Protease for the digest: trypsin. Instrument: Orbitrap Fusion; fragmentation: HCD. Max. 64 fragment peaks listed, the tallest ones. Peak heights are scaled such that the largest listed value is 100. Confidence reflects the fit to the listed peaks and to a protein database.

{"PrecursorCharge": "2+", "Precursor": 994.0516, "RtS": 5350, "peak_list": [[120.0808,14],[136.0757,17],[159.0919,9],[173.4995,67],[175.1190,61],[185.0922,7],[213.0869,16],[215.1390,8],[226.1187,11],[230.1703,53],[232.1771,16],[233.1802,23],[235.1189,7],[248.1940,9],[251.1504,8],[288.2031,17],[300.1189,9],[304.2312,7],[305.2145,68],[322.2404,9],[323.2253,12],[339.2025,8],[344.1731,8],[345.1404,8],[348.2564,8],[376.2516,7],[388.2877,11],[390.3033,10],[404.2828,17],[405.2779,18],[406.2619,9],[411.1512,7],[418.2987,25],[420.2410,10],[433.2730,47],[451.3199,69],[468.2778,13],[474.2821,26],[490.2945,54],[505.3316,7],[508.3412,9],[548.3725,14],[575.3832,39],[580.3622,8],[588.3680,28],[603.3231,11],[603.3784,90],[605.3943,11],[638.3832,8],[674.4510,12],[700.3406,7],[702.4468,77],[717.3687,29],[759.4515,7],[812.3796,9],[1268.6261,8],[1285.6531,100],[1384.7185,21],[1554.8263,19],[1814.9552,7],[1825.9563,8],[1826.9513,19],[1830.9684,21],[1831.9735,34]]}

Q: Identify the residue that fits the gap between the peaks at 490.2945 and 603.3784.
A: They sit 113.0839 apart, and that matches leucine or isoleucine (L/I) (residue mass 113.0841).

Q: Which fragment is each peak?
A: 175.12 y1 | 474.28 y3 | 603.32 y4 | 717.37 y5 | 1285.65 y11 | 1384.72 y12 | 1554.83 y14 | 433.27 b1 | 490.29 b2 | 603.38 b3 | 702.45 b4 | 344.17 y2-NH3 | 700.34 y5-NH3 | 1268.63 y11-NH3 | 405.28 a1 | 575.38 a3 | 674.45 a4 | 215.14 internal LT | 226.12 internal PAG | 339.20 internal PAGL | 345.14 internal TEN | 159.09 immonium W | 305.21 tag ion

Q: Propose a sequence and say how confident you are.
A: [+304.2071]-QGIVPAGLTENELWR
Reliability: firm